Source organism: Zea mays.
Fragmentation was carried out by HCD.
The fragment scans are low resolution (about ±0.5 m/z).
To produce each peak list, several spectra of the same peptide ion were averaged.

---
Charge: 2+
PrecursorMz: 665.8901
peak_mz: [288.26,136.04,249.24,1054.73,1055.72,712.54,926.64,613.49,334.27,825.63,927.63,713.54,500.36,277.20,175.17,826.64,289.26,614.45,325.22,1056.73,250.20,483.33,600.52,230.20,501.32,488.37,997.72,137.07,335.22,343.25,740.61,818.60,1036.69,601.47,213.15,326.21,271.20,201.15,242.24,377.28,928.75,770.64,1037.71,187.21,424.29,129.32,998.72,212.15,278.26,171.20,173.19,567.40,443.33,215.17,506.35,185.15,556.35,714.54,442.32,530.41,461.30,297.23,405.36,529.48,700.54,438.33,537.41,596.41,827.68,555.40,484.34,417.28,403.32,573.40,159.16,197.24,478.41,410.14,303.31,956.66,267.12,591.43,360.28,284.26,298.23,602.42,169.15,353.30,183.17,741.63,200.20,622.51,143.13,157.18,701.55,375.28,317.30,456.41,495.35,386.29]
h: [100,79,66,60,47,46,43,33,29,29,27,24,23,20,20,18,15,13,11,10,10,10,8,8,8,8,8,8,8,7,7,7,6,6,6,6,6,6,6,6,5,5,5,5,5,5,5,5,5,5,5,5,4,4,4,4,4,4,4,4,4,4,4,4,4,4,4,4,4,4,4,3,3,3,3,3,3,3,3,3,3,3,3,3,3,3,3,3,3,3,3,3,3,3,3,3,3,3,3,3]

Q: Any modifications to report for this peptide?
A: Modifications to report: none.

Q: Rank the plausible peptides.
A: YLGATLVLPDIR
Certainty: 99%
Close rivals: none close

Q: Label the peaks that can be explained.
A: y1 at 175.17; y2 at 288.26; y3 at 403.32; y4 at 500.36; y5 at 613.49; y6 at 712.54; y7 at 825.63; y8 at 926.64; y9 at 997.72; y10 at 1054.73; b2 at 277.20; b3 at 334.27; b4 at 405.36; b5 at 506.35; y1-H2O at 157.18; y3-NH3 at 386.29; y4-NH3 at 483.33; y5-NH3 at 596.41; y10-H2O at 1036.69; b5-H2O at 488.37; b7-H2O at 700.54; a2 at 249.24; a4 at 377.28; a5 at 478.41; y4-NH3 M+1 at 484.34; y4 M+1 at 501.32; y5 M+1 at 614.45; y6 M+1 at 713.54; y7 M+1 at 826.64; y8 M+1 at 927.63; y9 M+1 at 998.72; y10 M+1 at 1055.72

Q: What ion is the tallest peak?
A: The signal at m/z 288.26 corresponds to y2, namely the last 2 residues (IR), charge 1+.

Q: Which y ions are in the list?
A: y1, y2, y3, y4, y5, y6, y7, y8, y9 and y10.

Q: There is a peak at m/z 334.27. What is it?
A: mz=334.27; ion=b3; description=the first 3 residues (YLG), charge 1+

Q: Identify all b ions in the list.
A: b2, b3, b4 and b5.